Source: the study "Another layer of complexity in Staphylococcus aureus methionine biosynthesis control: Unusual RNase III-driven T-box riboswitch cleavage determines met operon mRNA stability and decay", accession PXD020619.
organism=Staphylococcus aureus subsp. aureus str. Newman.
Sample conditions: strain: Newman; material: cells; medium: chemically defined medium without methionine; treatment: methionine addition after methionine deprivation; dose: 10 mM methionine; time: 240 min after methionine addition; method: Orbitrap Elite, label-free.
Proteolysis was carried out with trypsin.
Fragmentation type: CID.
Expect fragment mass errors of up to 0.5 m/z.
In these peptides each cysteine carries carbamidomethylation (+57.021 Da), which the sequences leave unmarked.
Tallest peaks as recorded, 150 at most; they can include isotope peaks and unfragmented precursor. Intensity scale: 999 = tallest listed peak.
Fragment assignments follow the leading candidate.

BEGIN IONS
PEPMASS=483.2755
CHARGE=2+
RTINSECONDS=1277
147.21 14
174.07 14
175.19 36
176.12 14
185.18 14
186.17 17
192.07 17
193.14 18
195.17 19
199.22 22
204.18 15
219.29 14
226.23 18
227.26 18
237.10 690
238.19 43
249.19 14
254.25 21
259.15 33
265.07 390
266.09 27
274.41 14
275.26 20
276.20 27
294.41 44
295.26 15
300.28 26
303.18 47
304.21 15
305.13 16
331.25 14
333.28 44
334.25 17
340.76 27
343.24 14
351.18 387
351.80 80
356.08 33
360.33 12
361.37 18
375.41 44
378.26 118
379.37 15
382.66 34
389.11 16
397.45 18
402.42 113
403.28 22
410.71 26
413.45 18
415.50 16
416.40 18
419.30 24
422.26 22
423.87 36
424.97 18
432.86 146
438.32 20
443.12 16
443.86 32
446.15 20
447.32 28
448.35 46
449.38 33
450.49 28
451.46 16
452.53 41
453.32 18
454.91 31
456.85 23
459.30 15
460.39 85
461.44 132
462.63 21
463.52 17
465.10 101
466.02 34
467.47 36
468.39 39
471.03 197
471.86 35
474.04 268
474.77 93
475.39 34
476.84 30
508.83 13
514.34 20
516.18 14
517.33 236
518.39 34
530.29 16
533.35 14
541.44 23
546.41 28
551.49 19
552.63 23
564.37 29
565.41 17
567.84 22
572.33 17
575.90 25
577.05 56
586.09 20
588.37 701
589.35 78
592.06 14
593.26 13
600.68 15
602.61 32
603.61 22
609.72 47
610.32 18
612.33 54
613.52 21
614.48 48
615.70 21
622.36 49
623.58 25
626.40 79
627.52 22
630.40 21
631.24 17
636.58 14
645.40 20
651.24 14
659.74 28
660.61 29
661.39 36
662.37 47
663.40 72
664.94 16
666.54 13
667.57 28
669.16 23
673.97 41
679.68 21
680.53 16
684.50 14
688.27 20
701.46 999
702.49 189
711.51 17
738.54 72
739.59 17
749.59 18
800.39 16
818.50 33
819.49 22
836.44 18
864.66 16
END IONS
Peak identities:
  175.19 y1
  303.18 y2
  402.42 y3
  517.33 y4
  588.37 y5
  701.46 y6
  351.18 y6^2+
  432.86 y7^2+
  265.07 b2
  378.26 b3
  564.37 b5
  663.40 b6
  237.10 a2
  474.04 parent-H2O^2+
  379.37 b3 iso1
  403.28 y3 iso1
  518.39 y4 iso1
  589.35 y5 iso1
  702.49 y6 iso1
Rank 1: TYLADVKR (near certain)
Modified residues: none
Molecular formula: C43H72N12O13
Calculated monoisotopic mass: 964.5342 Da
Explained intensity: 55%
Cleavages seen: 7 of 7
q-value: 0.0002